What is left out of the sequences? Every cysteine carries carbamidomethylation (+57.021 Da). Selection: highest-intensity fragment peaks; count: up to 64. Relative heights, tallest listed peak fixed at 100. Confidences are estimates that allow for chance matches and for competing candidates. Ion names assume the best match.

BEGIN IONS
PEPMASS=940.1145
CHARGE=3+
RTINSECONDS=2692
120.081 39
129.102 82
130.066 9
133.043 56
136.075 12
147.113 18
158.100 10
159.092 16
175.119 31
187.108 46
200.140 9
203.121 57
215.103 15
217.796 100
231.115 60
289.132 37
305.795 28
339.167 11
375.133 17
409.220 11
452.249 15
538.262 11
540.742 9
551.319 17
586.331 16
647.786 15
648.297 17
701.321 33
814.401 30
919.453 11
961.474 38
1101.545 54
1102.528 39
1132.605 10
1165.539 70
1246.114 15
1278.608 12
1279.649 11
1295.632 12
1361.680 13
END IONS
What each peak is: 120.081 (imm(F)), 133.043 (imm(C(cam))), 136.075 (imm(Y)), 175.119 (y1), 187.108 (a2), 215.103 (b2), 375.133 (b3), 409.220 (y3), 538.262 (y4), 647.786 (b11²⁺), 701.321 (y5), 814.401 (y6), 961.474 (y7), 1101.545 (y18²⁺), 1165.539 (y9), 1278.608 (y10), 1361.680 (y11-CH4SO)
Peptide call: DVCKNYAEAKDVFLGM(+15.99)FLYEYAR (high)
Modifications: oxidation on M16
Monoisotopic mass: 2817.3142 Da
Precursor error: +2.6 ppm
Intensity explained: 45%
Bond coverage: 12 of 22
Species: Homo sapiens
Neutral mass: 2817.322 Da
Order taken from the database: D1-V2, K4-N5, Y6-D11, V12-F13, G15-M16, Y21-A22

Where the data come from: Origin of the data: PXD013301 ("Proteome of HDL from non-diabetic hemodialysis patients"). Sample from Homo sapiens. Recorded for this sample: material: HDL from plasma; clinical group: healthy control (potential kidney donor). Protein cleavage by trypsin. MS/MS acquired on Q Exactive.